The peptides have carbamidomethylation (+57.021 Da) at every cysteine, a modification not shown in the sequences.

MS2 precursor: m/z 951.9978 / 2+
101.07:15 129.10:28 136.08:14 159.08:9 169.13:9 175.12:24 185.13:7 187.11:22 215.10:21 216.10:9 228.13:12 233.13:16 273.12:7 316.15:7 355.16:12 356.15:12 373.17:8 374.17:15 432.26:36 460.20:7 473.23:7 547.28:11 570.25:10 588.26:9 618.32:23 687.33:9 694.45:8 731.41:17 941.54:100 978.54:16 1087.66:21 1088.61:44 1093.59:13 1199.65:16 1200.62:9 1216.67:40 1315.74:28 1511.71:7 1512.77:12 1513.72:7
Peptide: DVTGSQVQFPIIADKER [firm]
Monoisotopic mass: 1901.9847 Da | Error: -1.9 ppm | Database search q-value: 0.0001 | Protein match: Mitochondrial peroxiredoxin PRX1 (rhd, Q7S4F4) | Order taken from the database: D1-V2, P10-I11, K15-E16
Fragment assignments:
175.12: y(1)
432.26: y(3)
547.28: y(4)
618.32: y(5)
731.41: y(6)
941.54: y(8)
1088.61: y(9)
1216.67: y(10)
1315.74: y(11)
215.10: b(2)
316.15: b(3)
373.17: b(4)
460.20: b(5)
588.26: b(6)
687.33: b(7)
1199.65: y(10)-NH3
355.16: b(4)-H2O
570.25: b(6)-H2O
187.11: a(2)
159.08: internal TG
185.13: internal IA
216.10: internal SQ
228.13: internal QV
273.12: internal GSQ
374.17: internal TGSQ
101.07: Q immonium

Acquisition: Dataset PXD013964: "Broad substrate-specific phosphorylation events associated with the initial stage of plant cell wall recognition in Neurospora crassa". The sample was prepared from Neurospora crassa. Sample details: strain: FGSC 2489; genotype: wild type; medium: Vogel's salts, pre-grown on 2% sucrose; treatment: glucomannodextrins; dose: 2 mM; time: 2 minute. The peptides come from proteins digested with trypsin. For these measurements the instrument was Q Exactive.